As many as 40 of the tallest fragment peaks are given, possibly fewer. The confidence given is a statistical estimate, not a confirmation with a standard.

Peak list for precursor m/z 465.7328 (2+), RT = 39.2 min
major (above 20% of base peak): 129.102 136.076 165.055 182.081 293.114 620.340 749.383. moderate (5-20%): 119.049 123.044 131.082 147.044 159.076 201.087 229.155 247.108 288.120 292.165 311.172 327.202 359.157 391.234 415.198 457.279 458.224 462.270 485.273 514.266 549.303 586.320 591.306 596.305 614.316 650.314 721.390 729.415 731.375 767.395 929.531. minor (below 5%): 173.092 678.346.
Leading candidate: YKVASAEY
Certainty: 0.99
Not ruled out: nothing close
Modifications: none
Monoisotopic mass: 929.4494 Da
Bond coverage: 7 of 7
Protein match: Mortality factor 4-like protein 2 (MORF4L2, Q15014)
Species: Homo sapiens
Observed mass: 929.451 Da
Residues the ladder does not order: none
Identified fragments: 182.081 y1+; 767.395 y7+; 292.165 b2+; 391.234 b3+; 462.270 b4+; 549.303 b5+; 620.340 b6+; 749.383 b7+; 293.114 y2-H2O+; 731.375 b7-H2O+; 721.390 a7+; 131.082 AS-CO internal; 159.076 AS internal; 173.092 AE-CO internal; 201.087 AE internal; 288.120 SAE internal; 359.157 ASAE internal; 136.076 imm Y

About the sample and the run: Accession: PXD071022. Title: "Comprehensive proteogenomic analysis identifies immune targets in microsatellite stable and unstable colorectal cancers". Biological source: Homo sapiens. Recorded for this sample: material: primary tumor tissue (colon); clinical group: colorectal adenocarcinoma; extract: HLA class I peptides (W6/32 immunoprecipitation). The peptides went into the measurement without being digested by a protease. The spectra were recorded on Orbitrap Ascend.